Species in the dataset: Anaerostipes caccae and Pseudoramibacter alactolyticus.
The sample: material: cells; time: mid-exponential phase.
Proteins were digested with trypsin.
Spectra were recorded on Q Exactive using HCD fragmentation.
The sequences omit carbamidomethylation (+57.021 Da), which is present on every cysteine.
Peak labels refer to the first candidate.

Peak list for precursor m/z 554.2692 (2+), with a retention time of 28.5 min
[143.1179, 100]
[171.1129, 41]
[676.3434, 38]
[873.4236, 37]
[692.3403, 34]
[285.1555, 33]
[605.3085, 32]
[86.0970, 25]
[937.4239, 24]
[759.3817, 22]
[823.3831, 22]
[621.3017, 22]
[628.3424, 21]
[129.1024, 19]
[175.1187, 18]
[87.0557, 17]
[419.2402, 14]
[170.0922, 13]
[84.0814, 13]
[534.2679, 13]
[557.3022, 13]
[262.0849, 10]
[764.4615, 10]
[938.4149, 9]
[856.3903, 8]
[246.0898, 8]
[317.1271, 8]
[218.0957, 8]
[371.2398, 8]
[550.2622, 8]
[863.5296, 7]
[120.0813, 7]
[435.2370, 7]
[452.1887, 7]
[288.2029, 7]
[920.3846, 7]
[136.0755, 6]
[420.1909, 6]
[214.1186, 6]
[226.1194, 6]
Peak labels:
y1 +R: 175.1187
y2 +I: 288.2029
y3 +M: 419.2402
y4 +D: 534.2679
y5 +A: 605.3085
y6 +A: 676.3434
y7 +M(+15.99): 823.3831
y8 +N: 937.4239
b2 +AV: 171.1129
b3 +N: 285.1555
y7-CH4SO: 759.3817
y8-CH4SO: 873.4236
a2: 143.1179
VN internal: 214.1186
NM(+15.99) internal: 262.0849
immonium L/I: 86.0970
immonium N: 87.0557
Peptide: AVNM(+15.99)AADMIR, tentative; alternatively AVNMAADM(+15.99)IR, tentative
These differ only in where the modification sits.
Protein: Acetyl-CoA acetyltransferase (ANACAC_00256, B0M9N4); Protein's organism: Anaerostipes caccae; Measured neutral mass: 1106.524 Da